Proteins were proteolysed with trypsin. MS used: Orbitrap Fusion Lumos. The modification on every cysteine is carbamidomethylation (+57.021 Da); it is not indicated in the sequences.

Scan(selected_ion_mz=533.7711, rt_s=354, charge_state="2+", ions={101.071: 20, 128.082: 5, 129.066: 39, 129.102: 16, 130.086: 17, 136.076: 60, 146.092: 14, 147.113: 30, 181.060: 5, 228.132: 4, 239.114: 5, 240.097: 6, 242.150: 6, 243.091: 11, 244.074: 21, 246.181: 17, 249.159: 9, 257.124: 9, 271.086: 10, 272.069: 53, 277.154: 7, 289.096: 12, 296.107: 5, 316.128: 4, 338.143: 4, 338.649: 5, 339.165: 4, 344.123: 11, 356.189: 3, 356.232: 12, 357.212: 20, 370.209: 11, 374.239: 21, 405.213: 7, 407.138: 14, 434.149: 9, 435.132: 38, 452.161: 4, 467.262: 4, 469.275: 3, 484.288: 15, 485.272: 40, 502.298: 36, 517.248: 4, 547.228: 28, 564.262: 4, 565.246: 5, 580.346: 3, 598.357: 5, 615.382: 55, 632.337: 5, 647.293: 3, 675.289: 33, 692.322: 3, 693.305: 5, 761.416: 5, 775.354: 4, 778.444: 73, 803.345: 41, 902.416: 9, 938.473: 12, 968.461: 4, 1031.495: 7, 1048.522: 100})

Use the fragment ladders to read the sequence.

A neutral mass of 1065.528 Da follows from the precursor at m/z 533.7711 with charge 2+.

y series, reading in from the C-terminus, initial value water plus a proton (19.018):
y1 147.113: +128.095 = K
y2 246.181: +99.068 = V
y3 374.239: +128.058 = Q
y4 502.298: +128.059 = Q
y5 615.382: +113.084 = L/I
y6 778.444: +163.062 = Y
y7 938.473: +160.029 = C(+57.02)
Gap between the last y ion and the whole peptide (MH+): 128.06 = Q

From the N-terminus, the b series, with one proton (1.007) as its origin:
b2 289.096: +288.089 = a gap consistent with C(+57.02) + Q
b3 452.161: +163.065 = Y
b4 565.246: +113.085 = L/I
b5 693.305: +128.059 = Q
Last b -> MH+ - H2O (whole peptide): 355.22 = a gap, not read here

The matching sequence is QCYLQQVK, which has a calculated mass of 1065.528 Da. The masses do not tell L from I, so that choice is not read from the ladders.

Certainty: 99%
Fragment matches:
101.071	a1
129.102	y1-H2O
130.086	y1-NH3
136.076	imm Y
147.113	y1
228.132	internal QV
242.150	internal LQ
246.181	y2
249.159	internal YL-CO
257.124	internal QQ
271.086	b2-H2O
272.069	b2-NH3
277.154	internal YL
289.096	b2
356.232	y3-H2O
357.212	y3-NH3
370.209	internal LQQ
374.239	y3
405.213	internal YLQ
434.149	b3-H2O
435.132	b3-NH3
452.161	b3
469.275	internal LQQV
484.288	y4-H2O
485.272	y4-NH3
502.298	y4
547.228	b4-H2O
565.246	b4
598.357	y5-NH3
615.382	y5
675.289	b5-H2O
693.305	b5
761.416	y6-NH3
778.444	y6
803.345	b6-H2O
902.416	b7-H2O
938.473	y7